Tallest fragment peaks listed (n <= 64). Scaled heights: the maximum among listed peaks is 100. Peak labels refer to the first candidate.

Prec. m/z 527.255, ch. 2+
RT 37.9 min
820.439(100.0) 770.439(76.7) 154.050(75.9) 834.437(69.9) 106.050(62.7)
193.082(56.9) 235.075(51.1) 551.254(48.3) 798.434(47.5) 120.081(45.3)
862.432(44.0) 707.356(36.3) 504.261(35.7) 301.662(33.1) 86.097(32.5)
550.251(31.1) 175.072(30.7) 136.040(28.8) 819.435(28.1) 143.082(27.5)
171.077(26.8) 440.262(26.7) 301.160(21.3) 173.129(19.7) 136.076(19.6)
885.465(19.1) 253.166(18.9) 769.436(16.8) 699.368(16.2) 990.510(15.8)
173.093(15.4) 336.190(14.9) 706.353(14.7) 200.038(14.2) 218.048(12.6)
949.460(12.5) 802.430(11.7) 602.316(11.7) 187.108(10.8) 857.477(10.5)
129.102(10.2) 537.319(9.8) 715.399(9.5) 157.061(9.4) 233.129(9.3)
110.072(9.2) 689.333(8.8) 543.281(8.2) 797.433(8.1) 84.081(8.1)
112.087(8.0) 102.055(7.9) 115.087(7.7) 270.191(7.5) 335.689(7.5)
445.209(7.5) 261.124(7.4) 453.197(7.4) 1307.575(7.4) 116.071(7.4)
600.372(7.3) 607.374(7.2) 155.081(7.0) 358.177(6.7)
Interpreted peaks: 106.050 y1 +S, 193.082 y2 +S, 453.197 y4 +PY, 550.251 y5 +P, 706.353 y6 +R, 819.435 y7 +I, 235.075 b2 +SM(+15.99), 504.261 b4 +IR, 301.160 b5++ +P, 175.072 y2-H2O, 689.333 y6-NH3, 171.077 b2-CH4SO, 440.262 b4-CH4SO, 537.319 b5-CH4SO, 797.433 b7-CH4SO, 358.177 internal-PPY, 445.209 internal-PPYS, 86.097 imm L/I, 112.087 imm R-NH3, 136.076 imm Y
Peptide call: SM(+15.99)IRPPYSS [99%]
Theoretical neutral mass: 1052.4961 Da; Intensity explained: 33%; Bond coverage: 6 of 8

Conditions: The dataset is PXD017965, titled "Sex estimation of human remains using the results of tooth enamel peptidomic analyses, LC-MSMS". Species of origin: Homo sapiens. The study tests whether LC-MS/MS peptidomics of tooth enamel can estimate the sex of human remains by detecting X- and Y-chromosome amelogenin peptides. Teeth from 23 individuals of different archaeological age, preservation state and tooth generation (deciduous and permanent) were acid-etched and analysed. Two teeth were etched three times in succession; the others were etched once. Experimental condition: material: tooth enamel (archaeological remains). Enzyme: none (no digestion step). Acquisition was done on Q Exactive.